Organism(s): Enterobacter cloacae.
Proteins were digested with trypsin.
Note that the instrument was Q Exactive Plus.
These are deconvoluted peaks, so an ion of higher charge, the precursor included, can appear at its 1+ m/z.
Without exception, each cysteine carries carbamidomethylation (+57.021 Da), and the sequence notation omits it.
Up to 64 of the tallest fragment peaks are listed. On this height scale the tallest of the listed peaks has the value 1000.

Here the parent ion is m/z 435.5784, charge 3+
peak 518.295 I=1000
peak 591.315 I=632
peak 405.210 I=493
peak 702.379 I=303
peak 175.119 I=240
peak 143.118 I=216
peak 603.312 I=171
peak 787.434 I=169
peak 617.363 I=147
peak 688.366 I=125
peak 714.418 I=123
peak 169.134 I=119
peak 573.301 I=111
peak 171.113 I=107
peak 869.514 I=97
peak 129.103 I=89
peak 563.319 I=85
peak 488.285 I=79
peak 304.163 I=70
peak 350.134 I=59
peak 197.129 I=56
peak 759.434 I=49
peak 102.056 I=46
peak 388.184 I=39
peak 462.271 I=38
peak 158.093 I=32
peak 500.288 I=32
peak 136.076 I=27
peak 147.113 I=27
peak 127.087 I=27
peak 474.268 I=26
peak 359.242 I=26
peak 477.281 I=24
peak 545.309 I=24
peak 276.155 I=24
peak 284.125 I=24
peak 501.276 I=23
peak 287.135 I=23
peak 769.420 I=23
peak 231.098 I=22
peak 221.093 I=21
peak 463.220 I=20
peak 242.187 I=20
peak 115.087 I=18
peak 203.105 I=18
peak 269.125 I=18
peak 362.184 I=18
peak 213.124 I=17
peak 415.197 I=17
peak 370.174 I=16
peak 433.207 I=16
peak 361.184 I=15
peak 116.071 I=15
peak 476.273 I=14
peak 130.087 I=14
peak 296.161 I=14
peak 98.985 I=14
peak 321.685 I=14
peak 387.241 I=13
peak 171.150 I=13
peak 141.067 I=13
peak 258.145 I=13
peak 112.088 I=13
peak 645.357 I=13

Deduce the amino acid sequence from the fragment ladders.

The precursor has m/z 435.5784 and charge 3+, which gives a neutral mass of 1303.713 Da.

Reading the y ions from the C-terminus, with water plus a proton (19.018) as the start:
y1 175.119: +156.101 = R
y2 304.163: +129.044 = E
y3 405.210: +101.047 = T
y4 518.295: +113.085 = L/I
y5 617.363: +99.068 = V
y6 714.418: +97.055 = P
How far from the last y ion to MH+? 590.30 = a gap, not read here

Reading from the N-terminal end, the b series starts at a proton (1.007):
b2 242.187: +241.180 = tentatively K + L/I, order unknown
b4 462.271: +220.084 = tentatively G + Y, order unknown
b5 591.315: +129.044 = E
b6 688.366: +97.051 = P
b7 787.434: +99.068 = V

Together the steps give (241.180 Da)(220.084 Da)EPVLTER, with each open stretch written as its mass. Mass does not tell L from I, so L stands for either.

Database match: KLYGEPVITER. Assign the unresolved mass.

KL weighs 241.179, for the gap of 241.180.
YG weighs 220.085, for the gap of 220.084.
Its calculated mass is 1303.714 Da, and the precursor gives 1303.713.

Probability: 0.99
Marked peaks: {"102.056": "immonium E", "112.088": "immonium R-NH3", "136.076": "immonium Y", "158.093": "y1-NH3+", "169.134": "internal PV-CO", "175.119": "y1+", "197.129": "internal PV", "203.105": "internal TE-CO", "221.093": "internal YG", "231.098": "internal TE", "242.187": "b2+", "284.125": "internal GEP", "287.135": "y2-NH3+", "296.161": "b5++", "304.163": "y2+", "350.134": "internal YGE", "387.241": "b3-H2O+", "388.184": "y3-NH3+", "405.210": "y3+", "462.271": "b4+", "463.220": "internal LYGE", "500.288": "y4-H2O+", "518.295": "y4+", "563.319": "a5+", "573.301": "b5-H2O+", "591.315": "b5+", "617.363": "y5+", "688.366": "b6+", "714.418": "y6+", "769.420": "b7-H2O+", "787.434": "b7+"}